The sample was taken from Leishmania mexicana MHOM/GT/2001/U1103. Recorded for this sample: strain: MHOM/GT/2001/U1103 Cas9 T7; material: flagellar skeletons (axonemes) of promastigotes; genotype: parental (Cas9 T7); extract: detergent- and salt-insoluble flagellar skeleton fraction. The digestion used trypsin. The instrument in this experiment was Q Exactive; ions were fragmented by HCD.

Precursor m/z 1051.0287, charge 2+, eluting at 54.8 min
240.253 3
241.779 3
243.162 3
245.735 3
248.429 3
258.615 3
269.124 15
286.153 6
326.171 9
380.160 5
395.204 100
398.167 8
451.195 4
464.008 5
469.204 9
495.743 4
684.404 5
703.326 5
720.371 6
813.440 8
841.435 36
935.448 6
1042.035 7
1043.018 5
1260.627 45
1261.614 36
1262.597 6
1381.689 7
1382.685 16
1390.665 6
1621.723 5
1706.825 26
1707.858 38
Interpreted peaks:
395.204 y3 +YGR
720.371 y6 +PLD
935.448 y8 +TN
1260.627 y11 +PVE
286.153 b2 +ER
841.435 b7
1381.689 b12
269.124 b2-NH3
398.167 b3-NH3
469.204 b4-NH3
1042.035 precursor-H2O++
326.171 internal EPV
Best candidate: EREALLEPVETNPLDYGR
ID confidence: 90%
Modified residues: none
Monoisotopic mass: 2100.0487 Da
Error: -2.8 ppm
Matched intensity: 57%
Backbone bonds with an ion: 5 of 17
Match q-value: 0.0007
Organism: Leishmania mexicana
Observed mass: 2100.043 Da